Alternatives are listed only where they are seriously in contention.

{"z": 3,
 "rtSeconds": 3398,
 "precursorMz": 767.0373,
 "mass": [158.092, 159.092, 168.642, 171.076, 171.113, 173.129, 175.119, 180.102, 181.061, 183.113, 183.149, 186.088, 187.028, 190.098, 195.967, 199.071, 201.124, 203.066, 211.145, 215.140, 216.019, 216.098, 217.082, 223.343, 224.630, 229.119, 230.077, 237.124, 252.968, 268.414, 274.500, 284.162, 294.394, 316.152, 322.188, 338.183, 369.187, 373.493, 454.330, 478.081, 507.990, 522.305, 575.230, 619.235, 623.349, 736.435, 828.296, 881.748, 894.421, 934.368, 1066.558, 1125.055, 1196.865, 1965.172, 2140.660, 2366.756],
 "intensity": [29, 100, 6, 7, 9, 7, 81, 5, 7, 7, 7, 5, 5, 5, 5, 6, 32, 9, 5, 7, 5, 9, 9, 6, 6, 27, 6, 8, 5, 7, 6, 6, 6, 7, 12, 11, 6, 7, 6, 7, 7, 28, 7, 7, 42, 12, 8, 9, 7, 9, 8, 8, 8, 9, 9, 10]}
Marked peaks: y1-NH3 158.092 | imm. W 159.092 | int. SI-CO 173.129 | y1 175.119 | int. SI-H2O 183.113 | int. DT-H2O 199.071 | int. SI 201.124 | int. SD 203.066 | int. LT 215.140 | int. TN 216.098 | int. DT 217.082 | int. DI 229.119 | int. SDI 316.152 | y2 322.188 | y4 522.305 | b5 619.235 | y5 623.349 | y6 736.435 | y9 1066.558
Likeliest peptide: MKDDEWSDIIDTNLTSIFR (prob. 0.90)
Modifications: none
Bonds covered: 7 of 18
Protein match: 3-oxoacyl-[acyl-carrier-protein] reductase (fabG, A0AAW4ASE2)
Residues: 99-117
Organism: Vibrio anguillarum
Precursor neutral mass: 2298.090 Da
Order not fixed by the main ion series: M1-E5, W6-I10, D11-N13, S16-I17

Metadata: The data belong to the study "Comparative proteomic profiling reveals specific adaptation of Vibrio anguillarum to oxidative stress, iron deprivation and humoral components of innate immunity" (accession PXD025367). Sampled organism(s): Vibrio anguillarum. Proteins were subjected to digestion with trypsin. The fragmentation method was HCD, and the measurements were made on Q Exactive.